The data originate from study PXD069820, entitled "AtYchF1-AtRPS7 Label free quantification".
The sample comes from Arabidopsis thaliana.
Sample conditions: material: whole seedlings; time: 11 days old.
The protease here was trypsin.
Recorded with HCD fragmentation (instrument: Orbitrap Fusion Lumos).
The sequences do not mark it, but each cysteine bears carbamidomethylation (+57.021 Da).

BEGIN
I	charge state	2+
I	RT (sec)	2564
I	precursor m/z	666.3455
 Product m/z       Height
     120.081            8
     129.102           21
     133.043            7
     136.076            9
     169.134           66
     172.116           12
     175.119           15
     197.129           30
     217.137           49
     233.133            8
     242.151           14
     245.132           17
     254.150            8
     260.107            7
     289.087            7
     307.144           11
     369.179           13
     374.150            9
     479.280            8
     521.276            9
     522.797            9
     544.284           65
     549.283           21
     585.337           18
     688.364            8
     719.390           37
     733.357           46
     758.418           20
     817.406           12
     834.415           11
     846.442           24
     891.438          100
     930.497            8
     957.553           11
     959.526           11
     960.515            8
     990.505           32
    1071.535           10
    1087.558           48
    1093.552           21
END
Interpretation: MLPVGDGITICR (confidence 0.99)
Modifications: only the fixed ones; Calculated monoisotopic mass: 1330.6737 Da; Intensity explained: 61%; Taxon: Arabidopsis thaliana; Precursor neutral mass: 1330.676 Da; Order not shown by the fragments: M1-L2, G7-I8, T9-C11
Ion assignments:
- y1, 175.119
- y4, 549.283
- y6, 719.390
- y7, 834.415
- y8, 891.438
- y9, 990.505
- y10, 1087.558
- y10++, 544.284
- b2, 245.132
- a2, 217.137
- internal PV-CO, 169.134
- internal PV, 197.129
- internal PVG, 254.150
- internal PVGD, 369.179
- immonium C(cam), 133.043